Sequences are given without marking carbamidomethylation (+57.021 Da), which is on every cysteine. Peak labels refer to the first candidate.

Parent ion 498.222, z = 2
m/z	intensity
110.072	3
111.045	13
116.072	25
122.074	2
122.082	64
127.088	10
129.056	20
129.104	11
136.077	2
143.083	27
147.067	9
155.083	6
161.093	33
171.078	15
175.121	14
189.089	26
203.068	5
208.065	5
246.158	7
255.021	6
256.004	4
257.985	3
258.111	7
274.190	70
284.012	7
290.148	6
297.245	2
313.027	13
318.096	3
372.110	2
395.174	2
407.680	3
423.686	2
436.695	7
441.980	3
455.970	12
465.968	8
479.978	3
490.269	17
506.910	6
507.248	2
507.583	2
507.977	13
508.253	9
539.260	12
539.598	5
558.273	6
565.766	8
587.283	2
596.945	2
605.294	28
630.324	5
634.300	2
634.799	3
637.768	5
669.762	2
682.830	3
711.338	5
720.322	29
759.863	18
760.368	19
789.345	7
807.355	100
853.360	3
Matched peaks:
161.093,a2
171.078,b2-H2O
175.121,y1
189.089,b2
203.068,int SD
258.111,b3-H2O
274.190,y2
318.096,int SDD
395.174,y7-H2O++
490.269,y4
587.283,y5-H2O
605.294,y5
720.322,y6
789.345,y7-H2O
807.355,y7
Shortlist:
1. STSDDTDVR	very high
Elemental formula: C37H62N12O20; Bond coverage: 6 of 8; Protein: GTPase-activating protein and VPS9 domain-containing protein 1 (GAPVD1, Q14C86); Species: Homo sapiens

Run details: This one is from Homo sapiens. Fragmentation type: HCD.